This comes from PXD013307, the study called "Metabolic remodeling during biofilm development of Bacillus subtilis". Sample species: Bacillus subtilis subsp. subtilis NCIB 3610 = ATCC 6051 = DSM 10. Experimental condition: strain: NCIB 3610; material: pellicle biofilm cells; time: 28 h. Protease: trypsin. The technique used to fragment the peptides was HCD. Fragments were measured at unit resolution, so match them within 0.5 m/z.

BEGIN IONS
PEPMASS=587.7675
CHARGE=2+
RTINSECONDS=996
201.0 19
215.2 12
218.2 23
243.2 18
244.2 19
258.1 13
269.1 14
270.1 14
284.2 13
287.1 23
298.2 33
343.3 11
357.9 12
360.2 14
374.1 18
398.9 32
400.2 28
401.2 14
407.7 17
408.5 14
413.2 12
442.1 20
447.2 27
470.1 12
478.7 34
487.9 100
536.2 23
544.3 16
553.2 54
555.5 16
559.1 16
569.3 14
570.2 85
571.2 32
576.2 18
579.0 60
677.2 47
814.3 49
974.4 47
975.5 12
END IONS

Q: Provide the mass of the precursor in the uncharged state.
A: Subtract 1.00728 from the m/z and multiply the result by 2: 1173.520 Da.

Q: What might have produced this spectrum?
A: TVC(+57.02)HTESGQR [99%]

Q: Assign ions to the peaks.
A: 201.0: b2, 360.2: y3, 407.7: y7^2+, 447.2: y4, 470.1: a4, 487.9: y8^2+, 576.2: y5, 579.0: precursor-H2O^2+, 677.2: y6, 814.3: y7, 974.4: y8, 975.5: y8 M+1

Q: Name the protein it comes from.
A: Ferredoxin--NADP reductase 1 (ycgT, O31475), residues 227 to 236.

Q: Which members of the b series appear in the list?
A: b2.